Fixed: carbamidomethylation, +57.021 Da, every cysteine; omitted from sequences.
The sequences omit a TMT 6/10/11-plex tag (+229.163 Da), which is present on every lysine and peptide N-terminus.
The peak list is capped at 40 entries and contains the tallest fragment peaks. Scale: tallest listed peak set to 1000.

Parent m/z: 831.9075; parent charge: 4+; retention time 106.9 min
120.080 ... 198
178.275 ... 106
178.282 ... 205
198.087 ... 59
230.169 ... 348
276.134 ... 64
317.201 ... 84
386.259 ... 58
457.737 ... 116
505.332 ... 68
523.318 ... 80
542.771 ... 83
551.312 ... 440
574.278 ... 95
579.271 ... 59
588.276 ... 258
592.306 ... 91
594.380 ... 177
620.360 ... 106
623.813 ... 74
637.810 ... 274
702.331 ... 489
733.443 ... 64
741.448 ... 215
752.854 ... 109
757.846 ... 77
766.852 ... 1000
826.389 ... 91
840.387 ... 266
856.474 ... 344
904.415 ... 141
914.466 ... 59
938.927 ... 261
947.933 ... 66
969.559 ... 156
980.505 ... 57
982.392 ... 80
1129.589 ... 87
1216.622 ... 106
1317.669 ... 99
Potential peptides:
* SPHPHETCVEEFQSLTSCLDFKAF, 99%
PTMs: only the fixed ones | Formula: C142[13C]8H224N34[15N]2O45S2 | Calculated mass: 3323.5997 Da | Matched intensity: 86% | Bonds covered: 17 of 23 | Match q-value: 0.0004 | Precursor neutral mass: 3323.601 Da
Marked peaks: y3 +KAF 594.380; y4 +F 741.448; y5 +D 856.474; y6 +L 969.559; y7 +C 1129.589; y8 +S 1216.622; y9 +T 1317.669; y23(4+) 752.854; b1 +S 317.201; b3 +PH 551.312; b6 +PHE 914.466; b6(2+) 457.737; b8(2+) +TC 588.276; b9(2+) +V 637.810; b10(2+) +E 702.331; b11(2+) +E 766.852; b12(2+) +F 840.387; b13(2+) +Q 904.415; b14(2+) +S 947.933; b8-H2O(2+) 579.271; b11-H2O(2+) 757.846; b14-H2O(2+) 938.927; a2 386.259; a3 523.318; int FQ 276.134; int FK 505.332; int DFK 620.360; int LDFK 733.443; imm(F) 120.080; tag ion 230.169

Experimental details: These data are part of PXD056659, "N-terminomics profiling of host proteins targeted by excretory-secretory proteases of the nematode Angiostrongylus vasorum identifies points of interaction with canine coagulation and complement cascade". Species listed for the study: Canis lupus familiaris and Angiostrongylus vasorum. Conditions of this sample: material: plasma (citrate); health: healthy; tmt channels: Angiostrongylus vasorum ESP-treated and PBS control, 5 dogs each; extract: post-polymer N-terminal peptides (TAILS). Proteins were subjected to digestion with trypsin. Instrument: Orbitrap Fusion Lumos, HCD.